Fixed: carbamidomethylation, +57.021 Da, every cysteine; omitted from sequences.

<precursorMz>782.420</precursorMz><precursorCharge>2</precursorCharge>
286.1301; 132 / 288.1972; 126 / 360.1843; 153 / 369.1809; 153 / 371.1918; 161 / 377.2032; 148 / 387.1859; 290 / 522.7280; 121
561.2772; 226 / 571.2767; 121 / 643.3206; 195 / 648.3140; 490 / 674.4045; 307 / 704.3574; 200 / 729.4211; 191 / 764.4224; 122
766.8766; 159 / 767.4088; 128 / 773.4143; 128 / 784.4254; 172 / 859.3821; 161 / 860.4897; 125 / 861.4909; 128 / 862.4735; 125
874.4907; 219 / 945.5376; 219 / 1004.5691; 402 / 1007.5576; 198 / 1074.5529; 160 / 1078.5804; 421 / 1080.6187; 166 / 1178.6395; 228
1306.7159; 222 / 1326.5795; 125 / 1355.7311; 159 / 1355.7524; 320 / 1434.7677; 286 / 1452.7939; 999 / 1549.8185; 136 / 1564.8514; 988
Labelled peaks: 674.4045: y6, 860.4897: y7 +W, 1007.5576: y8 +F, 1078.5804: y9 +A, 1306.7159: y11 +EV, 387.1859: b3 +EKE, 704.3574: b6 +VAF, 369.1809: b3-H2O, 773.4143: precursor-H2O^2, 861.4909: y7 M+1
Putative peptide: EKEVAFWTELLAK [99%]
PTMs: none
Elemental formula: C74H114N16O21
Calculated mass: 1562.8344 Da
Backbone bonds with an ion: 6 of 12
Source protein: Carboxylesterase 1E (Ces1e, Q64176)
Location: 540-552
Organism: Mus musculus
Neutral mass: 1562.825 Da

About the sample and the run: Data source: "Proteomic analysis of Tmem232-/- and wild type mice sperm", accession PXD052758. Source species: Mus musculus. Recorded for this sample: material: sperm from caudal epididymis; time: 8 weeks old; multiplexed genotypes: Tmem232 knockout and wild type. The sample was digested using trypsin. Instrument for these spectra: timsTOF Pro. Processing: isotope clusters collapsed and converted to charge 1; other peaks left as measured.